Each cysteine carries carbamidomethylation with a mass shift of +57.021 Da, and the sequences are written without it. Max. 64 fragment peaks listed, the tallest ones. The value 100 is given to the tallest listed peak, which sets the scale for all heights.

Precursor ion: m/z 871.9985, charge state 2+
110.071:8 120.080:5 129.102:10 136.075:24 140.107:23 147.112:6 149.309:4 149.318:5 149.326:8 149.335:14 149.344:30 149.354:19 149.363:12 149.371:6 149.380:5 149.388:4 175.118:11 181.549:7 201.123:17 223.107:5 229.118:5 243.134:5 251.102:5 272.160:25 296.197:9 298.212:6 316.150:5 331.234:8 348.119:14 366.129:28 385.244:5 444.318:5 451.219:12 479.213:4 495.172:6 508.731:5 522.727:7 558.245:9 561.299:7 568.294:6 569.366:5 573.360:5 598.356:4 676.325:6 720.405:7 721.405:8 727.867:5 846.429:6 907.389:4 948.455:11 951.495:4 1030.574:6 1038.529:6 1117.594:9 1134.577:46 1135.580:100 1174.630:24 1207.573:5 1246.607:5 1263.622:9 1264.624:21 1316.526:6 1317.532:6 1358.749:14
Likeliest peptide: TGLIK(prop)GSGTAEVELK(prop)K (confidence 0.90)
Modified residues: propionylation on K5 and propionylation on K15
Intensity explained: 16%
Cleavages seen: 8 of 15
Measured neutral mass: 1741.982 Da
Residues the ladder does not order: T1-L3, G6-S7, G8-V12
Peaks accounted for:
147.112 y(1)
331.234 y(2)
444.318 y(3)
573.360 y(4)
1030.574 y(9)
1174.630 y(11)
1358.749 y(12)
272.160 b(3)
385.244 b(4)
569.366 b(5)
129.102 y(1)-18

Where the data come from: The study's record names Escherichia coli and Homo sapiens. Recorded for this sample: strain: A549; material: cells; treatment: 4% formaldehyde fixation; dose: 1 mM labeling reagent; time: 30 min labeling; medium: Ham's F-12K with 10% FBS. Proteolytic enzyme: trypsin. The spectra come from Orbitrap Eclipse, and fragmentation was by HCD.